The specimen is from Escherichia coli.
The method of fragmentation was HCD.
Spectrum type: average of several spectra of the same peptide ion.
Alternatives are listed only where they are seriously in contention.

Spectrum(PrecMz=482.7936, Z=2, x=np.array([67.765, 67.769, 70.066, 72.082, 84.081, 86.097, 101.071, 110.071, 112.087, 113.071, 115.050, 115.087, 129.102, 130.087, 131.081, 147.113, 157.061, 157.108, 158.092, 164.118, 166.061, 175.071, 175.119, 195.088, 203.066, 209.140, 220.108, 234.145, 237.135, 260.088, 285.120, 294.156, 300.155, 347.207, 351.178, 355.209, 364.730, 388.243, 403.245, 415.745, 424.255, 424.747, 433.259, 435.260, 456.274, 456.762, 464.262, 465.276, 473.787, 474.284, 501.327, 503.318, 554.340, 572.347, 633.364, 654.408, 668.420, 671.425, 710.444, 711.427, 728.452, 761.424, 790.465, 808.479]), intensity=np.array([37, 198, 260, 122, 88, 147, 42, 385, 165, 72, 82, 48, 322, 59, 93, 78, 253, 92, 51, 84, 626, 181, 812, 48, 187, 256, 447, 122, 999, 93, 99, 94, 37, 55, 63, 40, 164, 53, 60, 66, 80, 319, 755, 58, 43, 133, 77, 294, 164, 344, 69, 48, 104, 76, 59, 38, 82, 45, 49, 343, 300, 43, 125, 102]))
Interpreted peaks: b2 at 237.135; y1 at 175.119; y8(2+) at 433.259; H immonium at 110.071; precursor-17(2+) at 474.284; y7-17 at 711.427; y8-17(2+) at 424.747; y7 at 728.452; a2 at 209.140; R-17 immonium at 112.087; precursor-18(2+) at 473.787; y7(2+) at 364.730; L/I immonium at 86.097; b8 at 790.465; V immonium at 72.082; b3 at 294.156; y1-18 at 157.108; internal GG at 115.050; b5 at 464.262; y4 at 501.327; b4 at 351.178; y3 at 388.243; y1-17 at 158.092; internal HG at 195.088; y6 at 671.425; y6-17 at 654.408
Top candidate: VHGGILGRR
Confidence: confident, 99%
Runners-up: none
Modified residues: none
Molecular formula: C41H73N17O10
Theoretical neutral mass: 963.5726 Da
Matched intensity: 56%
Backbone bonds with an ion: 7 of 8
Source protein: Bifunctional purine biosynthesis protein PurH (purH, P15639)